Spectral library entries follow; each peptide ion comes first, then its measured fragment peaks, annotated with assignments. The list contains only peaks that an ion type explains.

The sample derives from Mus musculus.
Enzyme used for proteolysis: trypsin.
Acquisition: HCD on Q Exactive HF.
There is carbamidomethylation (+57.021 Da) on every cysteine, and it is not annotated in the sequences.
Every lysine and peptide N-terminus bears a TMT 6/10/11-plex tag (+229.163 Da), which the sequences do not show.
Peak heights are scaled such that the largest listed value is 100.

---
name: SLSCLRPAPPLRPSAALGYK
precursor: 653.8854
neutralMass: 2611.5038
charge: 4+
peak_mz: [230.170, 596.361, 376.275, 677.351, 136.076, 557.816, 833.995, 709.443, 1035.604, 317.202, 780.948, 929.511, 256.129, 539.340, 749.950, 133.043, 517.319, 780.480, 327.167, 238.119, 474.272, 473.771]
int: [100, 30, 27, 17, 14, 13, 12, 10, 10, 6, 5, 5, 5, 5, 5, 5, 5, 4, 4, 4, 4, 4]
label: ["intact tag", "y3", "y1", "b4", "imm. Y", "b8^2", "y14^2", "y4", "y8", "b1", "b12-17^2", "b6-17", "int(PSA)", "y2", "y12^2", "imm. C(cam)", "b3", "y5", "int(PSAA)", "int(PSA-18)", "b6^2 13C", "b6^2"]
How sure: firm